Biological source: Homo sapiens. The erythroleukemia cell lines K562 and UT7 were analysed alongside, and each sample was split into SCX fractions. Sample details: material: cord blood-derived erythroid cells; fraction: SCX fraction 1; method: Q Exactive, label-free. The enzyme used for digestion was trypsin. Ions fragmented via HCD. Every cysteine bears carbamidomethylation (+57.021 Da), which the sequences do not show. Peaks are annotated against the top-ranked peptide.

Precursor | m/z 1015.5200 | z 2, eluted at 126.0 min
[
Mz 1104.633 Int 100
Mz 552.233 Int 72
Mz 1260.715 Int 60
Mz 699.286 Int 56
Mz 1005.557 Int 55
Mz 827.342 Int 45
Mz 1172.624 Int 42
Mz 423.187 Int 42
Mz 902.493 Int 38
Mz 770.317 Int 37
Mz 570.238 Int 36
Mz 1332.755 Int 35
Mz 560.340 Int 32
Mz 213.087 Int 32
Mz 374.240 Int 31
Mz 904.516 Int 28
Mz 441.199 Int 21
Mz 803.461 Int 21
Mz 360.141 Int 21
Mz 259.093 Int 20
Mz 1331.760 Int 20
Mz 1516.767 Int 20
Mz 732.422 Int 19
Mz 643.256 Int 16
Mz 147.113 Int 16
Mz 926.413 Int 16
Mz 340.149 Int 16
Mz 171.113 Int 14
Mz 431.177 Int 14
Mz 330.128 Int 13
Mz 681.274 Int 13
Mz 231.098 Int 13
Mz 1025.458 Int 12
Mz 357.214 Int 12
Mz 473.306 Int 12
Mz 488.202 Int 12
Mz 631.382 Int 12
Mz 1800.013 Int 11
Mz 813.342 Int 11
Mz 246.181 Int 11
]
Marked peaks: y(1) +K 147.113 | y(3) +NL 374.240 | y(4) +V 473.306 | y(5) +S 560.340 | y(6) +A 631.382 | y(7) +T 732.422 | y(8) +A 803.461 | y(9) +T 904.516 | y(10) +T 1005.557 | y(11) +V 1104.633 | y(13) +GV 1260.715 | y(14) +A 1331.760 | b(3) +[-17.0265]-QVE 340.149 | b(4) +T 441.199 | b(5) +E 570.238 | b(6) +E 699.286 | b(7) +A 770.317 | b(8) +G 827.342 | b(9) +V 926.413 | b(10) +V 1025.458 | y(3)-NH3 357.214 | b(4)-H2O 423.187 | b(5)-H2O 552.233 | b(6)-H2O 681.274 | int ET-H2O 213.087 | int ET 231.098 | int EE 259.093 | int EEA 330.128 | int ETE 360.141 | int TEEA 431.177
Possible sequences:
1) [-17.0265]-QVETEEAGVVTTATASVNLK, probability 0.99
Molecular formula: C86H144N22O34 | Theoretical neutral mass: 2029.0215 Da | Mass error: +1.9 ppm | Matched intensity: 81% | Bonds covered: 16 of 19 | Organism: Homo sapiens | Precursor neutral mass: 2029.025 Da